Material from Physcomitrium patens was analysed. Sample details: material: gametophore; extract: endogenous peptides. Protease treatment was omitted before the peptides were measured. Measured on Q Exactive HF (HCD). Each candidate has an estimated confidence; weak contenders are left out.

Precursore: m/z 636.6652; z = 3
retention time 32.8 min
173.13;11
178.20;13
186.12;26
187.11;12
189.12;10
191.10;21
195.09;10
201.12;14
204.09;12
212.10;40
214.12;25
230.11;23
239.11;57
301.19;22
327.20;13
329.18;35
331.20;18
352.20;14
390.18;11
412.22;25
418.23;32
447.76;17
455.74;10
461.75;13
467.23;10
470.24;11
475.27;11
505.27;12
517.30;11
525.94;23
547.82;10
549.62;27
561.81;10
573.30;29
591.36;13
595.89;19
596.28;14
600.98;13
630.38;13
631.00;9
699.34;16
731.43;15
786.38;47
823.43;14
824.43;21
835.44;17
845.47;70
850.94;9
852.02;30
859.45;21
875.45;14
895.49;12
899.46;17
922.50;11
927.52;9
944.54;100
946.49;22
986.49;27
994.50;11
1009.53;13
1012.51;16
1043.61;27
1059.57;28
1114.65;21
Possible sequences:
- THLDKIDVSLSTQHAATA (99%)
Modifications: none | Precursor neutral mass: 1906.974 Da | Stretches of unproven order: T1-H2, K5-D7, T12-Q13, H14-A16, T17-A18
Peak labels:
| m/z | ion |
|---|---|
| 191.10 | y2 |
| 239.11 | b2 |
| 352.20 | b3 |
| 412.22 | b7 2+ |
| 461.75 | b8 2+ |
| 467.23 | b4 |
| 470.24 | y5 |
| 505.27 | b9 2+ |
| 561.81 | b10 2+ |
| 699.34 | y7 |
| 786.38 | y8 |
| 823.43 | b7 |
| 835.44 | y16 2+ |
| 850.94 | b16-NH3 2+ |
| 859.45 | b16 2+ |
| 899.46 | y9 |
| 922.50 | b8 |
| 986.49 | y10 |
| 1009.53 | b9 |